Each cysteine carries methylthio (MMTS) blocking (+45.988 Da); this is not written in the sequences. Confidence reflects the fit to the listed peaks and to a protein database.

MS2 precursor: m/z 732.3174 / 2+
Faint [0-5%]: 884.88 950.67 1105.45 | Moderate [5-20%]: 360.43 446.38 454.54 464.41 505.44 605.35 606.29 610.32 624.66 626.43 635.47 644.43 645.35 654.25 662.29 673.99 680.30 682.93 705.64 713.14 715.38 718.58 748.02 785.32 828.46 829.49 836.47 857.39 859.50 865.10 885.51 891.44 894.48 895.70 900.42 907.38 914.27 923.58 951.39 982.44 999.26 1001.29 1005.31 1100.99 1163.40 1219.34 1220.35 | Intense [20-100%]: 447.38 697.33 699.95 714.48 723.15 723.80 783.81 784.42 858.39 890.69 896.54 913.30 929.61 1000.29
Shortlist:
#1 VGSGYSESSYSANR	0.90
Formula: C60H90N18O25
Share of listed intensity explained: 38%
Bonds covered: 9 of 13
Source protein: Integrin alpha-PS2 (BEMITA_LOCUS5559, A0A9P0G3L1)
Protein's organism: Bemisia tabaci
Measured neutral mass: 1462.620 Da
Order not fixed by the main ion series: S3-G4, S11-R14
Interpreted peaks:
b5-H2O: 446.38
y4: 447.38
b5: 464.41
y5: 610.32
y12++: 654.25
b7-H2O: 662.29
b7: 680.30
y13++: 682.93
y6: 697.33
prec-H2O++: 723.15
y7: 784.42
y7 isotope: 785.32
b9-H2O: 836.47
y8: 913.30
y8 isotope: 914.27
y9-H2O: 982.44
y9: 1000.29
y9 isotope: 1001.29
y10: 1163.40

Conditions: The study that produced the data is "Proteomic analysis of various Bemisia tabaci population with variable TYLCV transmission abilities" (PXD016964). The material is from Bemisia tabaci. Recorded for this sample: material: whole adult insects; medium: cotton seedlings. The digest was prepared with trypsin. Recorded on LTQ Orbitrap Velos. Fragments were measured at unit resolution, so match them within 0.5 m/z.